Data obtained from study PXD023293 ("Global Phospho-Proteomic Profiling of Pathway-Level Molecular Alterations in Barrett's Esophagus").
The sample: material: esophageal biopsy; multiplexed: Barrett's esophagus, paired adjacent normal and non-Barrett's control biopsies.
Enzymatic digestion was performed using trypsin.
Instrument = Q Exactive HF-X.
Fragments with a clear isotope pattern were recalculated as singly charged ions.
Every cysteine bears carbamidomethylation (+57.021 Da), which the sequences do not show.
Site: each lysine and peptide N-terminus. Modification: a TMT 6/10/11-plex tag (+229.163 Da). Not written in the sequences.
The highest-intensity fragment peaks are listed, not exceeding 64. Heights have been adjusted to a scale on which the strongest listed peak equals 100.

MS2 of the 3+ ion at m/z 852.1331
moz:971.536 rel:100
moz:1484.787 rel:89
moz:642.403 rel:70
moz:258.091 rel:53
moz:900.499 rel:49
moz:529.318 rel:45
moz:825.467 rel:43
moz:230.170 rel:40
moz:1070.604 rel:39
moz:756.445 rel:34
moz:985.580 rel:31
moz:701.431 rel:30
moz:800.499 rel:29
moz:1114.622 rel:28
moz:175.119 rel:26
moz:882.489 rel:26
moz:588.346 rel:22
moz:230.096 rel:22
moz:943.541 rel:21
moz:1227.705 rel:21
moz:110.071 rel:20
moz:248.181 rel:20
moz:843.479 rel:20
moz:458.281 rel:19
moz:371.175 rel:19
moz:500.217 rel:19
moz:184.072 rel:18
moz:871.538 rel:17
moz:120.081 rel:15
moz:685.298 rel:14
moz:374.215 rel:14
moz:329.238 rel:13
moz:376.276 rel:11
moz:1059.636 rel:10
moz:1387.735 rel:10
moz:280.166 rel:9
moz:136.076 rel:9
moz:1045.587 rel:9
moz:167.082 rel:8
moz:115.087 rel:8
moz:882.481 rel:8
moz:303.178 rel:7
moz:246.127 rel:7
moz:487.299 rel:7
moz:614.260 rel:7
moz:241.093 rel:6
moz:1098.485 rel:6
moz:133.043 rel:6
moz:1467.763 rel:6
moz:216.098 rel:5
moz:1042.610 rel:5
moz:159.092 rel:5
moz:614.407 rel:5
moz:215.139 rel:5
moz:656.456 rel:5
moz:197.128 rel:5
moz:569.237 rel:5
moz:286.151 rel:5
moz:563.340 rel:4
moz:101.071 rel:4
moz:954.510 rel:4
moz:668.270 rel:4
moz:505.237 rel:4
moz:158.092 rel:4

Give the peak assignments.
mz,ion
175.119,y1 +R
303.178,y2 +Q
374.215,y3 +A
487.299,y4 +L
588.346,y5 +T
701.431,y6 +I
800.499,y7 +V
871.538,y8 +A
985.580,y9 +N
1114.622,y10 +E
1227.705,y11 +L
1387.735,y12 +C
1484.787,y13 +P
329.238,b1 +V
458.281,b2 +E
529.318,b3 +A
642.403,b4 +I
756.445,b5 +N
843.479,b6 +S
900.499,b7 +G
971.536,b8 +A
1070.604,b9 +V
158.092,y1-NH3
286.151,y2-NH3
1467.763,y13-NH3
825.467,b6-H2O
882.489,b7-H2O
954.510,b8-NH3
614.407,a4
943.541,a8
1042.610,a9
197.128,internal VP
215.139,internal IT
216.098,internal SGA
230.096,internal PC-CO
258.091,internal PC
371.175,internal PCL
500.217,internal PCLE
614.260,internal PCLEN
685.298,internal PCLENA
101.071,Q immonium
133.043,C(cam) immonium
230.170,intact tag

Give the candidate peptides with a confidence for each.
VEAINSGAVPCLENAVITLAQR
Confidence in the match: firm
Alternatives: none

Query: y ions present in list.
y1, y2, y3, y4, y5, y6, y7, y8, y9, y10, y11, y12 and y13.

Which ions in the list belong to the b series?
b1, b2, b3, b4, b5, b6, b7, b8 and b9.